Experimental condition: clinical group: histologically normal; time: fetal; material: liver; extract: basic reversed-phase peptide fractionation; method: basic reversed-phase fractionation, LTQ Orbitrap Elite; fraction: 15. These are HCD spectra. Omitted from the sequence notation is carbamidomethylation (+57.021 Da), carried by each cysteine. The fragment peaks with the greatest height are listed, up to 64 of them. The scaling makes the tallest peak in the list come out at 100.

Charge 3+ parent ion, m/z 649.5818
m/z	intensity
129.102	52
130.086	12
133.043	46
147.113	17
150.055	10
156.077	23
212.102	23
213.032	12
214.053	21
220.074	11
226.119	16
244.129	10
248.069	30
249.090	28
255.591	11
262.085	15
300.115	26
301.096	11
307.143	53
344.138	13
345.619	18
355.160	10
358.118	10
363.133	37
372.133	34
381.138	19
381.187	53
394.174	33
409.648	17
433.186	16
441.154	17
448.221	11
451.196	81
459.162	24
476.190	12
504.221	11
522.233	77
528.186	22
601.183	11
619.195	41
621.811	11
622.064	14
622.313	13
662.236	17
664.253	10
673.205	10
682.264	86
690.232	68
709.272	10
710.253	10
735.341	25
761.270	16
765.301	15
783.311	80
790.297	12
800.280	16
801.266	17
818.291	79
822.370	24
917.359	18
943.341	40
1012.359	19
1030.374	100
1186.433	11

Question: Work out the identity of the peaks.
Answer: 147.113 y1 | 307.143 y2 | 394.174 y3 | 451.196 y4 | 522.233 y5 | 682.264 y6 | 783.311 y7 | 943.341 y8 | 1030.374 y9 | 212.102 b2 | 372.133 b3 | 459.162 b4 | 619.195 b5 | 690.232 b6 | 761.270 b7 | 818.291 b8 | 917.359 b9 | 129.102 y1-H2O | 130.086 y1-NH3 | 433.186 y4-H2O | 504.221 y5-H2O | 664.253 y6-H2O | 765.301 y7-H2O | 1012.359 y9-H2O | 441.154 b4-H2O | 601.183 b5-H2O | 673.205 b6-NH3 | 800.280 b8-H2O | 801.266 b8-NH3 | 344.138 a3 | 662.236 a6 | 790.297 a8 | 220.074 int(CS-CO) | 226.119 int(GVS-H2O) | 244.129 int(GVS) | 248.069 int(CS) | 262.085 int(CT) | 133.043 Imm-C(cam)

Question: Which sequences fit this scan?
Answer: PNCSCAAGVSCTCAGSCK (0.99)